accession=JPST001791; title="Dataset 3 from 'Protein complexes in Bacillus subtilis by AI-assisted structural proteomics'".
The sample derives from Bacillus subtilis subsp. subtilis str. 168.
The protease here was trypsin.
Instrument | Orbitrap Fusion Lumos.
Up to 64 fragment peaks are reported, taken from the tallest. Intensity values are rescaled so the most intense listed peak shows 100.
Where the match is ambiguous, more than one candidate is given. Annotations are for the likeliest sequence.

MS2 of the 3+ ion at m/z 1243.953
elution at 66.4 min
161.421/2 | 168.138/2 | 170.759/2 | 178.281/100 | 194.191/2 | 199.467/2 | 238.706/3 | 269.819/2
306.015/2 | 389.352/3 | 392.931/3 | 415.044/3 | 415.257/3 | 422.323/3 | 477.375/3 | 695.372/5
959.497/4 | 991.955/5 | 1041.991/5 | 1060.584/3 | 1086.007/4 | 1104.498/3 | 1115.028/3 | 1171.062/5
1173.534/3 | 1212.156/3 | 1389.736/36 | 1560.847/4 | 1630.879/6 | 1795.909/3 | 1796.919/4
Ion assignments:
| m/z | ion |
|---|---|
| 1389.736 | y13 |
| 695.372 | y13++ |
| 1630.879 | y16 +AGI |
| 1086.007 | b19++ |
| 1171.062 | b21++ +GI |
| 991.955 | b17-H2O++ |
Putative IDs:
  LTVFESDKWSFEAETETVAGIPAGTDNLIYQVAK, probability 0.60
  anything else, probability 0.40